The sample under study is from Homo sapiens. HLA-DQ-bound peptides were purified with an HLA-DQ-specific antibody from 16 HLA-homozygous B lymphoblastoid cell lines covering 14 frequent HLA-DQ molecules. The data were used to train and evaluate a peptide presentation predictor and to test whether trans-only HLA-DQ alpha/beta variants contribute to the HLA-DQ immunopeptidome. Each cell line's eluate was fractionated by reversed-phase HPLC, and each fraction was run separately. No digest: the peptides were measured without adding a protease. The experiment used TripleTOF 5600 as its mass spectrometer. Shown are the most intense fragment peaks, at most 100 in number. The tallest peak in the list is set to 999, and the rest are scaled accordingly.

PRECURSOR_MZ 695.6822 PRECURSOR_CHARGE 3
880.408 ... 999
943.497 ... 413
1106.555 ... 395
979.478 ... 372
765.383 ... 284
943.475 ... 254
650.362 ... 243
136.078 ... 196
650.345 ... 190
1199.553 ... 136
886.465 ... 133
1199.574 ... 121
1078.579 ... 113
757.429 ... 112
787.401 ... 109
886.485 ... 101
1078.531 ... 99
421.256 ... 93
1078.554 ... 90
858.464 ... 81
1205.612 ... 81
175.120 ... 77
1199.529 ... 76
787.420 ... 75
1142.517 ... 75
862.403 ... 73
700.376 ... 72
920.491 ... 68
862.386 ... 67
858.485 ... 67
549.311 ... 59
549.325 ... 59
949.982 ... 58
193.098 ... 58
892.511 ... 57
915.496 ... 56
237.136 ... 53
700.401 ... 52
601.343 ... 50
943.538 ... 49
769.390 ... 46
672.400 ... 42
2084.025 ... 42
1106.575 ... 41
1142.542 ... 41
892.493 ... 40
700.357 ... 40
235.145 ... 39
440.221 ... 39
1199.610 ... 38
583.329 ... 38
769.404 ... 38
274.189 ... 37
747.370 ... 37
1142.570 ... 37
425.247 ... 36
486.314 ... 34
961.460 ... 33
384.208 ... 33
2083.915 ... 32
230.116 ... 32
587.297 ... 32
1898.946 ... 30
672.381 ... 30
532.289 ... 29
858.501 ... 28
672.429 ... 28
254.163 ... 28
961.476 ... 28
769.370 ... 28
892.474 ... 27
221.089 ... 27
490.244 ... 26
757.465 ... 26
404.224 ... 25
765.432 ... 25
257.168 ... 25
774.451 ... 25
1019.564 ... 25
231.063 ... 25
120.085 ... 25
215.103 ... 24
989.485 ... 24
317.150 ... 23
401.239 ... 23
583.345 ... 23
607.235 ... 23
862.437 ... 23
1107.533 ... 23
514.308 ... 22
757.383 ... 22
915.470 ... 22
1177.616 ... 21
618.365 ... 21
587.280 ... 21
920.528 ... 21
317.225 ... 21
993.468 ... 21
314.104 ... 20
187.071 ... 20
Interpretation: GEPRFISVGYVDDTQFVR
Certainty: confident
Modified residues: none | Formula: C94H141N25O29 | Calculated mass: 2084.0327 Da | Explained intensity: 59% | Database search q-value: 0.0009
Peak annotations: 136.078 = Imm-Y | 175.120 = y1+ | 187.071 = b2+ | 193.098 = int. GY-CO | 215.103 = int. VD | 221.089 = int. GY | 274.189 = y2+ | 404.224 = y3-NH3+ | 421.256 = y3+ | 440.221 = b4+ | 490.244 = y8++ | 514.308 = int. PRFI | 532.289 = y4-NH3+ | 549.311 = y4+ | 587.297 = b5+ | 601.343 = int. PRFIS | 650.362 = y5+ | 672.381 = a6+ | 700.376 = b6+ | 747.370 = y6-H2O+ | 765.383 = y6+ | 769.404 = b7-H2O+ | 787.401 = b7+ | 858.485 = a8+ | 862.403 = y7-H2O+ | 880.408 = y7+ | 886.485 = b8+ | 892.474 = y15-H2O++ | 915.496 = a9+ | 943.497 = b9+ | 949.982 = y16++ | 961.476 = y8-H2O+ | 979.478 = y8+ | 1106.555 = b10+ | 1142.542 = y9+ | 1199.574 = y10+ | 1205.612 = b11+ | 1898.946 = y16+